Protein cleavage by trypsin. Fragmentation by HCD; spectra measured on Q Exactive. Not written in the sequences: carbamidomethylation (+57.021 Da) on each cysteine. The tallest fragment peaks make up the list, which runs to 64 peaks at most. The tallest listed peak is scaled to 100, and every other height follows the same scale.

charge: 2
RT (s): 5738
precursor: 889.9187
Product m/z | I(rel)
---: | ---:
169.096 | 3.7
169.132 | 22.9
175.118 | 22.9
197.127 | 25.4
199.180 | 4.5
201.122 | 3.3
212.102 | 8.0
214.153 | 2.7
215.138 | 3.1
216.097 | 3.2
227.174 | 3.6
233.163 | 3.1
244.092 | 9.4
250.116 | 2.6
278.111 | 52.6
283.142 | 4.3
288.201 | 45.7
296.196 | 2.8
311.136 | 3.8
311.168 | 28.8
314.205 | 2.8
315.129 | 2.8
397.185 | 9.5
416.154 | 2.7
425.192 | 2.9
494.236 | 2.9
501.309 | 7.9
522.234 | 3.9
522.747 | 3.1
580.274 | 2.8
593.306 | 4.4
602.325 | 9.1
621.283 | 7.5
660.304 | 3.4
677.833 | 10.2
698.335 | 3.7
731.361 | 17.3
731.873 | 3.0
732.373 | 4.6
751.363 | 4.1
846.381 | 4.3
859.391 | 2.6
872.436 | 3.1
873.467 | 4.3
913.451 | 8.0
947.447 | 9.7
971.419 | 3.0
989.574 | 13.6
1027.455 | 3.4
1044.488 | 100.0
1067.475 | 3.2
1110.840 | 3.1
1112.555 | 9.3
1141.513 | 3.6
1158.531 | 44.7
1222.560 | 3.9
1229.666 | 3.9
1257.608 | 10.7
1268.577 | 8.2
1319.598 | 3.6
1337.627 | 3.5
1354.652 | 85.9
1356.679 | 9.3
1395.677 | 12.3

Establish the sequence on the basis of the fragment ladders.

For precursor m/z 889.9187 and charge 2+: neutral mass 1777.823 Da.

y series (read from the C-terminus; start 19.018, water plus a proton):
y1 175.118: +156.100 = R
y2 288.201: +113.083 = L/I
y? 602.325: +314.124 = maybe Q + W; order not shown
y? 731.361: +129.036 = E
y? 846.381: +115.020 = D
y? 947.447: +101.066 = T
y? 1044.488: +97.041 = P
y? 1158.531: +114.043 = N
y? 1257.608: +99.077 = V
y? 1354.652: +97.044 = P
From the last y ion to the intact peptide (MH+): 424.18 = a gap, not read here

With a proton (1.007) as the starting point, the b ladder from the N-terminus reads:
b? 278.111: +277.104 = maybe N + Y; order not shown
b? 522.234: +244.123 = maybe F + P, or L/I + M; order not shown

Joining the ladders at b 278.111 and y 1354.652: 147.07 = F

That gives [277.104]FPVNPTDE[314.124]LR; these steps do not settle the rest. L is written for L/I.

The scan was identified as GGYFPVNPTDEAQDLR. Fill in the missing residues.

GGY weighs 277.106, for the gap of 277.104.
AQD weighs 314.123, for the gap of 314.124.
Total: 1777.827 Da calculated, 1777.823 Da from the precursor.

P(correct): 0.99
Marked peaks: 1044.488 y9+ | 1354.652 y12+ | 278.111 b3+ | 288.201 y2+ | 1158.531 y10+ | 311.168 int PVN | 197.127 int PV | 169.132 int PV-CO | 175.118 y1+ | 731.361 y6+ | 1257.608 y11+ | 677.833 y12++ | 947.447 y8+ | 244.092 int QD | 602.325 y5+ | 212.102 int NP | 283.142 int YF-CO | 846.381 y7+ | 751.363 y13++ | 522.234 b5+ | 311.136 int YF | 1141.513 y10-NH3+ | 1337.627 y12-NH3+ | 1027.455 y9-NH3+ | 216.097 int QD-CO | 522.747 y9++ | 494.236 a5+ | 315.129 int AQD | 250.116 a3+